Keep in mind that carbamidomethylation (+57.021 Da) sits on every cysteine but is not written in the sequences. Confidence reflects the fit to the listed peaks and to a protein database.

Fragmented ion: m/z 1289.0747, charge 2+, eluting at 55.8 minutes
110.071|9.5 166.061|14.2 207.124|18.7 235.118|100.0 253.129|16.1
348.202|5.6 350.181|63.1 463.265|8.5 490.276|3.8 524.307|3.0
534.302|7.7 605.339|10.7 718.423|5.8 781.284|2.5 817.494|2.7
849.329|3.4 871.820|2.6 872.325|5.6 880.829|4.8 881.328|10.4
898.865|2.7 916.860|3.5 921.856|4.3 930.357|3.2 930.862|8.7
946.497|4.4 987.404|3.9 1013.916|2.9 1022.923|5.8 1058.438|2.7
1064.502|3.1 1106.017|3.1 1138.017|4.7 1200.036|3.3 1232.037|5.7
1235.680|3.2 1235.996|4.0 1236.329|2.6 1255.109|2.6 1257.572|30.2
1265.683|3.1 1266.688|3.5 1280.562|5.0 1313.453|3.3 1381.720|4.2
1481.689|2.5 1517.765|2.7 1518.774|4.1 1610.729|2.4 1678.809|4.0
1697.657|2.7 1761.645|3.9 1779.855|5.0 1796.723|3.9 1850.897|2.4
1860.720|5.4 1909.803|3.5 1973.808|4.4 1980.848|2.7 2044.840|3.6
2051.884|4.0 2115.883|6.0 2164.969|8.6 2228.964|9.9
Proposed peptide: TSDM[+15.9949]GGYATCHDFTEAVIAALPHP [good]
Formula: C111H165N29O38S2
Theoretical neutral mass: 2576.1312 Da
Precursor mass error: +1.4 ppm
Intensity explained: 52%
Bonds covered: 9 of 23
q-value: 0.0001
Protein's organism: Homo sapiens
Observed mass: 2576.135 Da
Order not shown by the fragments: T1-C10, H11-D12, F13-A16, H23-P24
Assignments:
* 253.129 = y2
* 350.181 = y3
* 463.265 = y4
* 534.302 = y5
* 605.339 = y6
* 718.423 = y7
* 817.494 = y8
* 1265.683 = y12
* 1517.765 = y14
* 880.829 = b16++
* 930.357 = b17++
* 235.118 = y2-H2O
* 781.284 = b8-H2O
* 871.820 = b16-H2O++
* 1280.562 = precursor-NH3++
* 348.202 = int. LPH
* 110.071 = imm. H
* 1266.688 = y12 isotope
* 1518.774 = y14 isotope

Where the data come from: The biological source of the sample is Homo sapiens. Sample conditions: material: right atrium biopsy; clinical group: mitral valve regurgitation; fraction: 3. Protein cleavage by trypsin. Measured on Q Exactive (HCD).